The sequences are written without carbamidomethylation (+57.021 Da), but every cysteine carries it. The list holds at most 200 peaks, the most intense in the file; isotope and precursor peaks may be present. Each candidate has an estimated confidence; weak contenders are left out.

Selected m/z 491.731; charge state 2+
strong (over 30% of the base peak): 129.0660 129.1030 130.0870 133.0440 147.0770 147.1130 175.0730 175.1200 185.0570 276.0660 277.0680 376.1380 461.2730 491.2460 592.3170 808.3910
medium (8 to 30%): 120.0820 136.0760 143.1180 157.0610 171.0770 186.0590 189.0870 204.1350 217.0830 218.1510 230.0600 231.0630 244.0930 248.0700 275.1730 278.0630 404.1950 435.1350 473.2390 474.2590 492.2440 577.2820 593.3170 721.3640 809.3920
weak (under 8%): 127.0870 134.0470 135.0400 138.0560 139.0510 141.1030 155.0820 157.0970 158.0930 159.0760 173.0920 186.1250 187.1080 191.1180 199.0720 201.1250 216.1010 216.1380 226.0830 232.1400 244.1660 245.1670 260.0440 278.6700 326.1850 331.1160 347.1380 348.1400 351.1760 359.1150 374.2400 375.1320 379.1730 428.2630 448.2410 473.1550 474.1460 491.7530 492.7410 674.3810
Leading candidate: SSSEMSGVAK (prob. 99%)
Elemental formula: C38H67N11O17S
Backbone bonds with an ion: 7 of 9
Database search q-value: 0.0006
Measured neutral mass: 981.447 Da
Annotation: 129.1030: y(1)-H2O, 130.0870: y(1)-NH3, 147.0770: a(2), 147.1130: y(1), 157.0610: b(2)-H2O, 175.0730: b(2), 201.1250: y(2)-NH3, 218.1510: y(2), 244.0930: b(3)-H2O, 374.2400: y(4), 461.2730: y(5), 592.3170: y(6), 593.3170: y(6) isotope, 721.3640: y(7), 808.3910: y(8), 809.3920: y(8) isotope

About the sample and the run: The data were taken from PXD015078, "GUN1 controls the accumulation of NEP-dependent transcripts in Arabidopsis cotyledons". Sample organism: Arabidopsis thaliana. Protein digestion was performed with trypsin. Spectrometer: Q Exactive.